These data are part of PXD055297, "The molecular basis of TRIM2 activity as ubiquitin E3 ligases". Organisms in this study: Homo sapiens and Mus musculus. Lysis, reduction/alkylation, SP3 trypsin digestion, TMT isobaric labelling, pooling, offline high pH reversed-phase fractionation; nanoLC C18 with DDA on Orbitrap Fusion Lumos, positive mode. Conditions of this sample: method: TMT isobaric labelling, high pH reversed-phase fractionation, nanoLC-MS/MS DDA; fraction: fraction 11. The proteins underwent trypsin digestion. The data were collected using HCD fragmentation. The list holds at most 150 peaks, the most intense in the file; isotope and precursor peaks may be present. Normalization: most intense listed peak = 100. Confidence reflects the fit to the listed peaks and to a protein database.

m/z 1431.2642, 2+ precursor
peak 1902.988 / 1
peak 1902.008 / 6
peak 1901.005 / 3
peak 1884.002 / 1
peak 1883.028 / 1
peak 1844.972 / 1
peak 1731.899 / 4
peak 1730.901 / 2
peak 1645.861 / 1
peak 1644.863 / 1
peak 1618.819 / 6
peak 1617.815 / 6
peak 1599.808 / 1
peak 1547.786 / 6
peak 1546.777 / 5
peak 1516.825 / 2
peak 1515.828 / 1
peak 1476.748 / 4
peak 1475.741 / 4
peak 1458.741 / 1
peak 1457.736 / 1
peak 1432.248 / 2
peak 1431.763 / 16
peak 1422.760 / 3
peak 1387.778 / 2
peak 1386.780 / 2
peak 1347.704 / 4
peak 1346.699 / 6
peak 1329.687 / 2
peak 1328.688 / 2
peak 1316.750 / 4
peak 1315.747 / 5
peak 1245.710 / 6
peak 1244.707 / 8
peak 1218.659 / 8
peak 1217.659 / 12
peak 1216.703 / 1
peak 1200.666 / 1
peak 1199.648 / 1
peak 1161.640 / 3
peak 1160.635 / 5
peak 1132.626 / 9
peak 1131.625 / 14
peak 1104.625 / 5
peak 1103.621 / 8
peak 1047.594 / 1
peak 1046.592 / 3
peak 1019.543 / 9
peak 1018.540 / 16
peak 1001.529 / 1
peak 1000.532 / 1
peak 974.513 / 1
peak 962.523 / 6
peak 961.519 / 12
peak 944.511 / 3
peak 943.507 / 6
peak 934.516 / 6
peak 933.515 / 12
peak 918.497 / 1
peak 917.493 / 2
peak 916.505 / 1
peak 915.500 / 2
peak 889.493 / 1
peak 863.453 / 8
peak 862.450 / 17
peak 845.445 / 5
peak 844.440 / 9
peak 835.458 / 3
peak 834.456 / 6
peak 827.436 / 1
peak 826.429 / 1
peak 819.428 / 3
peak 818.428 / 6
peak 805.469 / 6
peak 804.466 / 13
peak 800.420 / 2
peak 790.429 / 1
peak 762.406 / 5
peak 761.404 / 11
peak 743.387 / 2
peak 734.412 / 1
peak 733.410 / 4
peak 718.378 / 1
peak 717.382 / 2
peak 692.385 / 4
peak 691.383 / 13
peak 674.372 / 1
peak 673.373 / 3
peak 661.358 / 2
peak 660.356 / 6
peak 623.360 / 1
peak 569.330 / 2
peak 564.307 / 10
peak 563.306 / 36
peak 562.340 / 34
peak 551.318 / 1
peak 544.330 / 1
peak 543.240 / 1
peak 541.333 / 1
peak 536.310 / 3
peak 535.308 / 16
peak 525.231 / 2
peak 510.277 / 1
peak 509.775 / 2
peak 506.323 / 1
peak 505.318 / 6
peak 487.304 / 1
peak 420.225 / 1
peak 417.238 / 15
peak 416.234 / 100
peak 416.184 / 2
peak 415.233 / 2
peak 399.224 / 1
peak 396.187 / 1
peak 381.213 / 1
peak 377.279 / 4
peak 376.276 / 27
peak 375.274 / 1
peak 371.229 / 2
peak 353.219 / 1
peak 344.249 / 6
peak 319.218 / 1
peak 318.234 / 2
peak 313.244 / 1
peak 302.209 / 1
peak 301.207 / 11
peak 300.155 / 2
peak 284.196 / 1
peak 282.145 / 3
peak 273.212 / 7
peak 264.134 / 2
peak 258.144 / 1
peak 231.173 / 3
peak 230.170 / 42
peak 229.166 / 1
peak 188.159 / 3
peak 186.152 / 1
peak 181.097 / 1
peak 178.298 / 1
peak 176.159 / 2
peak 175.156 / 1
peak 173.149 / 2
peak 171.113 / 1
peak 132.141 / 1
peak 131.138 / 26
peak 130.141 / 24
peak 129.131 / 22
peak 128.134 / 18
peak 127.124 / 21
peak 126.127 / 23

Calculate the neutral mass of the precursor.
It comes to 2860.514 Da, via (m/z − 1.00728) × 2.

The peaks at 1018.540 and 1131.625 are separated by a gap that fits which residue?
Here the gap is 113.085, a match for leucine or isoleucine (L/I) with its residue mass of 113.084.

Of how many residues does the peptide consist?
Peptide length = 24 residues.

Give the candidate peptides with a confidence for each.
(+229.16)-ADFPTTVGLLAAEEGGGLELEGEK(+229.16)
Match confidence: secure

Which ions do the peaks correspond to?
126.127 is reporter ion | 127.124 is reporter ion | 128.134 is reporter ion | 129.131 is reporter ion | 130.141 is reporter ion | 131.138 is reporter ion | 132.141 is reporter ion isotope | 171.113 is int GL | 230.170 is cleaved tag | 231.173 is cleaved tag isotope | 258.144 is int TVG | 273.212 is a1 | 282.145 is int PTT-H2O | 284.196 is int GLL | 300.155 is int PTT | 301.207 is b1 | 302.209 is b1 isotope | 371.229 is int TVGL | 376.276 is y1 | 377.279 is y1 isotope | 399.224 is int PTTV | 416.234 is b2 | 417.238 is b2 isotope | 487.304 is y2-H2O | 505.318 is y2 | 506.323 is y2 isotope | 535.308 is a3 | 536.310 is a3 isotope | 544.330 is y3-H2O | 562.340 is y3 | 563.306 is b3 | 564.307 is b3 isotope | 569.330 is int PTTVGL | 660.356 is b4 | 661.358 is b4 isotope | 673.373 is y4-H2O | 674.372 is y4-H2O isotope | 691.383 is y4 | 692.385 is y4 isotope | 733.410 is a5 | 734.412 is a5 isotope | 743.387 is b5-H2O | 761.404 is b5 | 762.406 is b5 isotope | 804.466 is y5 | 805.469 is y5 isotope | 834.456 is a6 | 835.458 is a6 isotope | 844.440 is b6-H2O | 845.445 is b6-H2O isotope | 862.450 is b6 | 863.453 is b6 isotope | 915.500 is y6-H2O | 916.505 is y6-H2O isotope | 933.515 is y6 | 934.516 is y6 isotope | 943.507 is b7-H2O | 944.511 is b7-H2O isotope | 961.519 is b7 | 962.523 is b7 isotope | 1000.532 is y18²⁺ | 1018.540 is b8 | 1019.543 is b8 isotope | 1046.592 is y7 | 1047.594 is y7 isotope | 1103.621 is y8 | 1104.625 is y8 isotope | 1131.625 is b9 | 1132.626 is b9 isotope | 1160.635 is y9 | 1161.640 is y9 isotope | 1199.648 is y10-H2O | 1217.659 is y10 | 1218.659 is y10 isotope | 1244.707 is b10 | 1245.710 is b10 isotope | 1315.747 is b11 | 1316.750 is b11 isotope | 1328.688 is y11-H2O | 1329.687 is y11-H2O isotope | 1346.699 is y11 | 1347.704 is y11 isotope | 1386.780 is b12 | 1387.778 is b12 isotope | 1422.760 is parent-NH3²⁺ | 1457.736 is y12-H2O | 1458.741 is y12-H2O isotope | 1475.741 is y12 | 1476.748 is y12 isotope | 1515.828 is b13 | 1546.777 is y13 | 1547.786 is y13 isotope | 1599.808 is y14-H2O | 1617.815 is y14 | 1618.819 is y14 isotope | 1644.863 is b14 | 1645.861 is b14 isotope | 1730.901 is y15 | 1731.899 is y15 isotope | 1901.005 is y17 | 1902.008 is y17 isotope

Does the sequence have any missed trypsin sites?
No.

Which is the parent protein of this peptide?
Actin-like protein 6B (Actl6b, Q99MR0, Mus musculus), residues 35 to 58.

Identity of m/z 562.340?
For m/z 562.340, the assignment is y3: the last 3 residues (GEK), charge 1+.

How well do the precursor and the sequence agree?
With a calculated m/z of 1431.2629, the error comes to +0.9 ppm.